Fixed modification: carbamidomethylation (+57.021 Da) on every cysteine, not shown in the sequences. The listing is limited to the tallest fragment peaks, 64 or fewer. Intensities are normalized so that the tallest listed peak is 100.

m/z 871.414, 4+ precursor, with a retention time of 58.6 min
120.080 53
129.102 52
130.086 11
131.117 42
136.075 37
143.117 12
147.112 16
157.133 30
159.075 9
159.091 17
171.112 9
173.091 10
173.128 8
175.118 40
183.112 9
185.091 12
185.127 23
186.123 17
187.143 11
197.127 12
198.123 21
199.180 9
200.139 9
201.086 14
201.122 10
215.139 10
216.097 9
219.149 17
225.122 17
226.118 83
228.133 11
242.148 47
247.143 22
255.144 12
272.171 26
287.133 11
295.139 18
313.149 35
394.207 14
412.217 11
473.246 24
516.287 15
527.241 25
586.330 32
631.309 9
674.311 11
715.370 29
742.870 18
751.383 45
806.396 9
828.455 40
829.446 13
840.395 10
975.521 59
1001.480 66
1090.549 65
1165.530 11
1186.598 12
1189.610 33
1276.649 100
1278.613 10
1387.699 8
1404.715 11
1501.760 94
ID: LAEEWDGHAVGLIAEVDCTTEGKPLCDANGVR
P(correct): 90%
Share of listed intensity explained: 15%
Bond coverage: 9 of 31
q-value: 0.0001
Protein's organism: Phaeodactylum tricornutum
Neutral mass: 3481.627 Da
Peak labels:
157.133,a2
159.091,immonium W
175.118,y1
185.127,b2
516.287,y5
631.309,y6
674.311,y18³⁺
1001.480,y9
1165.530,b11
1186.598,y11
1278.613,b12
Apparently also in the isolation window: LQPQSVDFLEISNPR, 2+, precursor 871.96. Ions: b2 242.148, y2 272.171, y4 473.246, y5 586.330, y6 715.370, y7 828.455, y8 975.521, y9 1090.549, y10 1189.610, y11 1276.649, y12 1404.715, y13 1501.760

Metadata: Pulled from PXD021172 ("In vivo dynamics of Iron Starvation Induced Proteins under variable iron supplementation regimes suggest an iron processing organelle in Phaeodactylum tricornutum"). Source organism: Phaeodactylum tricornutum. Sample conditions: material: cells. Digestion was done with trypsin. Mass spectrometer: Q Exactive Plus.